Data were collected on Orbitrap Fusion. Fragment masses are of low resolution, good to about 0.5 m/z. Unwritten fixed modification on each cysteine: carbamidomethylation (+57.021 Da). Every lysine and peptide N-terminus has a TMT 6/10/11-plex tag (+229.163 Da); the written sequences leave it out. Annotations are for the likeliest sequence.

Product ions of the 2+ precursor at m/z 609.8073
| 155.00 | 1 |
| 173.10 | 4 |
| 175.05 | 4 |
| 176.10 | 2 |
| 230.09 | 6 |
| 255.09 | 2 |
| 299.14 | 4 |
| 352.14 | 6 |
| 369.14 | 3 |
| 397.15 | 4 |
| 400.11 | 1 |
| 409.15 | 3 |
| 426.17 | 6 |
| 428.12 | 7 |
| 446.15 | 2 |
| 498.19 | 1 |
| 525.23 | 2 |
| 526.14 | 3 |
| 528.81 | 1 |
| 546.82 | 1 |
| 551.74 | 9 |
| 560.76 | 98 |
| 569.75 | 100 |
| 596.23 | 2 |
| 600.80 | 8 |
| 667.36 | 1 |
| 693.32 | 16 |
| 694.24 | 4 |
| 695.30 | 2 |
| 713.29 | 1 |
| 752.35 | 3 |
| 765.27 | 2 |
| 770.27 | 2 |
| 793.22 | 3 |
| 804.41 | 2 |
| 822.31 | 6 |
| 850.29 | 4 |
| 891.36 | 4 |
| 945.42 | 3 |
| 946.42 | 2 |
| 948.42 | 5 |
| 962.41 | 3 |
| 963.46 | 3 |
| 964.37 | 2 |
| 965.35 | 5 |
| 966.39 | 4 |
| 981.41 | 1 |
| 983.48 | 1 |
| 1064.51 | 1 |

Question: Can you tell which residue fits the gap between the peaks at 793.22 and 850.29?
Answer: The two peaks differ by 57.07; this matches glycine (G), residue mass 57.02.

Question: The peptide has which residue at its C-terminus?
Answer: Arginine (R).

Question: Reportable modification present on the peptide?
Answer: Yes (phosphorylation on S1).

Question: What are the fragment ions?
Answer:
175.05  y1 +R
426.17  y4 +GPP
693.32  y7 +PAV
397.15  b1 +S(+79.97)
526.14  b2 +E
694.24  b4 +PA
793.22  b5 +V
850.29  b6 +G
352.14  y3-NH3
409.15  y4-NH3
804.41  y8-H2O
428.12  b2-H3PO4
525.23  b3-H3PO4
596.23  b4-H3PO4
695.30  b5-H3PO4
752.35  b6-H3PO4
946.42  b8-H3PO4
498.19  a2
560.76  prec-H3PO4^2
600.80  prec-H2O^2

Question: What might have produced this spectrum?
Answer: S(+79.97)EPAVGPPR
Match probability: 99%
Alternatives: nothing close

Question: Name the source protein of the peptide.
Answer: Sorbin and SH3 domain-containing protein 2 (SORBS2, O94875), residues 259 to 267.

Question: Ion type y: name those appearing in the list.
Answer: y1, y4 and y7.

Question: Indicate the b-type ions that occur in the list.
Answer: b1, b2, b4, b5 and b6.

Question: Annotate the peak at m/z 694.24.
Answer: What appears at m/z 694.24 is b4, namely the first 4 residues (SEPA), charge 1+.